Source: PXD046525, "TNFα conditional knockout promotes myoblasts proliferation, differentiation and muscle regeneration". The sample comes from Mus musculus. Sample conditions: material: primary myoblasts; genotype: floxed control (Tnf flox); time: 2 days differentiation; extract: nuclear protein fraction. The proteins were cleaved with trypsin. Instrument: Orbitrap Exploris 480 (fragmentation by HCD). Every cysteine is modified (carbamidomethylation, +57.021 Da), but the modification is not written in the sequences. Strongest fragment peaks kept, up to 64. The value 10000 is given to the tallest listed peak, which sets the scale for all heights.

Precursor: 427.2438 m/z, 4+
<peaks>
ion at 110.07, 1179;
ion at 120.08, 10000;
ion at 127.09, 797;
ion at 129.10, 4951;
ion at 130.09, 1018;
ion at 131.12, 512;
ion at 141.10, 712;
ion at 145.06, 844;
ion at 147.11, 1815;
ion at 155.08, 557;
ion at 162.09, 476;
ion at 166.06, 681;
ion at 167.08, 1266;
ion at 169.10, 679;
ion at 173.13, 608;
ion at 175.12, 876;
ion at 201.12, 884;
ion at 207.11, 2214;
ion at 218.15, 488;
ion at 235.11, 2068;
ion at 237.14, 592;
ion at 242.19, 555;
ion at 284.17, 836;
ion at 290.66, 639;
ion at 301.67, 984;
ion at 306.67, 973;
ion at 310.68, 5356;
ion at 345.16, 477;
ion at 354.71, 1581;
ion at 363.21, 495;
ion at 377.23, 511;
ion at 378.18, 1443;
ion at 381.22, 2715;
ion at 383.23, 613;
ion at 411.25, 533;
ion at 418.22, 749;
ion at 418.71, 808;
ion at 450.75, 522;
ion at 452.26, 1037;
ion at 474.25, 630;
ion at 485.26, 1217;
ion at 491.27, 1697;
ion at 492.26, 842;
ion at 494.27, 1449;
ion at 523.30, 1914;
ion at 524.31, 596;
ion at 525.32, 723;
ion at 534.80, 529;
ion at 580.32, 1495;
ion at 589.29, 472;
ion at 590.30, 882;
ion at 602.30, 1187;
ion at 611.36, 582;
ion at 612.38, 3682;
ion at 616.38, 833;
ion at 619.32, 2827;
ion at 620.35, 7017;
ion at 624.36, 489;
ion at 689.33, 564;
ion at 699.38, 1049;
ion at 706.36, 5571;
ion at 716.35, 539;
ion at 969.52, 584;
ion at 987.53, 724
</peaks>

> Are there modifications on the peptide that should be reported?
No, none to report.

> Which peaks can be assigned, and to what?
ion	m/z
y1+	147.11
y2+	284.17
y3+	381.22
y4+	452.26
y5+	523.30
y6+	620.35
y6++	310.68
b2++	129.10
b9++	450.75
b10+	987.53
b10++	494.27
y1-NH3+	130.09
y3-H2O+	363.21
b10-H2O+	969.52
b10-H2O++	485.26
b11-H2O++	534.80
int(PAAPH)	474.25
H immonium	110.07

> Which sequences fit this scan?
KKPMSLASGSVPAAPHK
Chance of being right: 99%

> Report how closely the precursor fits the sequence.
A theoretical m/z of 427.2409 puts the error at +6.8 ppm.

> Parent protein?
Microtubule-associated protein 4 (Map4, P27546), residues 709 to 725.

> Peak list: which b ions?
b2, b9 and b10.

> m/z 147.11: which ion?
The peak at m/z 147.11 is assigned to y1+, which represents the last residue (K), charge 1+.